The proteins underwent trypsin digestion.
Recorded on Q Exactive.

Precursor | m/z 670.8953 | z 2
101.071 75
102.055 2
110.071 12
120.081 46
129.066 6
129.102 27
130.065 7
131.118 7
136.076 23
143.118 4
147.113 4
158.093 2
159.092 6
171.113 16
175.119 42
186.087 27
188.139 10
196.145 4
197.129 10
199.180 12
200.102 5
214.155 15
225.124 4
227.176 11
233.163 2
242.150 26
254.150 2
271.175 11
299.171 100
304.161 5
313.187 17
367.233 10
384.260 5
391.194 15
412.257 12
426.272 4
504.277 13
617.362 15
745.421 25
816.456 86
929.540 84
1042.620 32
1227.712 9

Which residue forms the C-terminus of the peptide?
R (arginine).

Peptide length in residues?
It contains 12 residues.

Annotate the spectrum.
175.119 y1 +R, 304.161 y2 +E, 391.194 y3 +S, 504.277 y4 +L, 617.362 y5 +L, 745.421 y6 +Q, 816.456 y7 +A, 929.540 y8 +I, 1042.620 y9 +I, 1227.712 y11 +GQ, 171.113 b2 +IG, 299.171 b3 +Q, 412.257 b4 +I, 158.093 y1-NH3, 143.118 a2, 271.175 a3, 384.260 a4, 186.087 internal GQ, 199.180 internal II-CO, 200.102 internal AQ, 214.155 internal QI-CO, 227.176 internal II, 242.150 internal QI, 313.187 internal IAQ, 426.272 internal QIIA, 101.071 imm Q, 102.055 imm E

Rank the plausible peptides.
IGQIIAQLLSER (prob. 99%)